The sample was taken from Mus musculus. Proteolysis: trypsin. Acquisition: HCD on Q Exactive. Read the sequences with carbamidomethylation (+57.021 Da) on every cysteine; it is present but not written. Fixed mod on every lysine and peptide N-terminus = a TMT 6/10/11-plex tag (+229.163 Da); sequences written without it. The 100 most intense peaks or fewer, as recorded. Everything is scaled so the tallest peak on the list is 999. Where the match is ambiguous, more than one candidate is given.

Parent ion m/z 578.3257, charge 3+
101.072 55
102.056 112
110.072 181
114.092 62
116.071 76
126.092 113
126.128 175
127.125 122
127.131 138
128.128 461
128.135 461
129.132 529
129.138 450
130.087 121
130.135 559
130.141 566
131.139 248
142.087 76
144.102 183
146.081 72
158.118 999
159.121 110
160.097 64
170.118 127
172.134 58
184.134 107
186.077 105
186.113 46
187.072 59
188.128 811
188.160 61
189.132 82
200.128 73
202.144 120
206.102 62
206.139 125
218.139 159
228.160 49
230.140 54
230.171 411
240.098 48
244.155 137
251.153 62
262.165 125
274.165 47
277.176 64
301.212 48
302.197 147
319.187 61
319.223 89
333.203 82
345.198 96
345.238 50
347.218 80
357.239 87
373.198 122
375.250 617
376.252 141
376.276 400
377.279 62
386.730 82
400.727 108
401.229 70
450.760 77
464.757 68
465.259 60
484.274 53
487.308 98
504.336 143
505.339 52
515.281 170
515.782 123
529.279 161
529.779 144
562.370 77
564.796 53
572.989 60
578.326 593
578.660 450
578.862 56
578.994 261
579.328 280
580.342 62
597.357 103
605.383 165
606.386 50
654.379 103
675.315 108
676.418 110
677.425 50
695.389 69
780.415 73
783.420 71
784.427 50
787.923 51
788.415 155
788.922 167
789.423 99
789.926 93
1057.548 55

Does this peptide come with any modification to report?
None to report.

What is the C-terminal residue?
Lysine [K].

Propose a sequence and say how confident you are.
DRLGEQEATQK, 0.99

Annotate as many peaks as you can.
376.28 y1 +K
504.34 y2 +Q
605.38 y3 +T
676.42 y4 +A
345.20 b1 +D
251.15 b2++ +R
400.73 b5++ +LGE
464.76 b6++ +Q
1057.55 b7 +E
529.28 b7++
564.80 b8++ +A
487.31 y2-NH3
244.16 y2-NH3++
484.27 b2-NH3
597.36 b3-NH3
654.38 b4-NH3
783.42 b5-NH3
578.33 precursor+++
101.07 immonium Q
102.06 immonium E
230.17 cleaved tag
126.13 tag reporter
127.13 tag reporter
127.13 tag reporter
128.13 tag reporter
128.14 tag reporter
129.13 tag reporter
129.14 tag reporter
130.14 tag reporter
130.14 tag reporter
131.14 tag reporter
377.28 y1 iso1
401.23 b5++ iso1
465.26 b6++ iso1
505.34 y2 iso1
529.78 b7++ iso1
578.66 precursor+++ iso1
578.99 precursor+++ iso2
579.33 precursor+++ iso3
606.39 y3 iso1
677.43 y4 iso1
784.43 b5-NH3 iso1

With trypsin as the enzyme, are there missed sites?
Yes; the enzyme missed 1, after R2.

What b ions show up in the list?
b1, b2, b5, b6, b7 and b8.

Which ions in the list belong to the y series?
y1, y2, y3 and y4.